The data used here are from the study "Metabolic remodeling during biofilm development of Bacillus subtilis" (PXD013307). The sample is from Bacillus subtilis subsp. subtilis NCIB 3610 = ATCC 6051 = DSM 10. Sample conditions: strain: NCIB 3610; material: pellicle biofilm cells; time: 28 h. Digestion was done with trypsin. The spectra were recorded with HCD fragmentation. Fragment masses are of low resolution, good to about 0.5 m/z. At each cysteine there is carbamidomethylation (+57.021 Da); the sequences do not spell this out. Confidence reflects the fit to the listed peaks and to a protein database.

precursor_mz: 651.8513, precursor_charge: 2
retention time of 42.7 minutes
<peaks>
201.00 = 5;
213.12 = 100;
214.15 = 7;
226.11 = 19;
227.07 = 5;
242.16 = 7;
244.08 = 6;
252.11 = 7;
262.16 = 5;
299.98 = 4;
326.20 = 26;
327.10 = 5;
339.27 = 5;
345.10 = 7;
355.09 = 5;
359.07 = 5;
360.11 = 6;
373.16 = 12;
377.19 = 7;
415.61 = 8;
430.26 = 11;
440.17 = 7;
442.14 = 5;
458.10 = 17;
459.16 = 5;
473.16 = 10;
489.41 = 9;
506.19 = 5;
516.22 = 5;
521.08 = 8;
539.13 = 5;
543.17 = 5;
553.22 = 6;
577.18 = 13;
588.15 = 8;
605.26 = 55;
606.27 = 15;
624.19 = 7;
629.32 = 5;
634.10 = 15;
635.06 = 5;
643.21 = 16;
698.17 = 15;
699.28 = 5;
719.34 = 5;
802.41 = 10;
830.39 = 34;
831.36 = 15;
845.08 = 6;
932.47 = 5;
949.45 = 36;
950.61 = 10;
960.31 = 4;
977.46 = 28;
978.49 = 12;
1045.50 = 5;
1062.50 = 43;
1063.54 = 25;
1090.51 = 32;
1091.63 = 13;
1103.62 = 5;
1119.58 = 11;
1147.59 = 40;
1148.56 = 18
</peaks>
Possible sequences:
#1 RSTIFPQFIGH	very high
PTMs: none
Explained intensity: 64%
Backbone bonds with an ion: 8 of 10
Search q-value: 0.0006
Protein: Small ribosomal subunit protein uS19 (rpsS, P21476)
Location: 37-47
Species: Bacillus subtilis
Measured neutral mass: 1301.688 Da
Cleavage: one end was not made by the enzyme
Residues whose order the peaks leave open: R1-S2, P6-Q7
Annotation: 213.12 (y2), 226.11 (b2-H2O), 244.08 (b2), 326.20 (y3), 345.10 (b3), 430.26 (a4), 440.17 (b4-H2O), 458.10 (b4), 459.16 (b4 13C), 473.16 (y4), 489.41 (b8²⁺), 605.26 (b5), 606.27 (b5 13C), 698.17 (y6), 699.28 (y6 13C), 802.41 (a7), 830.39 (b7), 831.36 (b7 13C), 949.45 (a8), 977.46 (b8), 978.49 (b8 13C), 1090.51 (b9), 1091.63 (b9 13C), 1119.58 (a10), 1147.59 (b10), 1148.56 (b10 13C)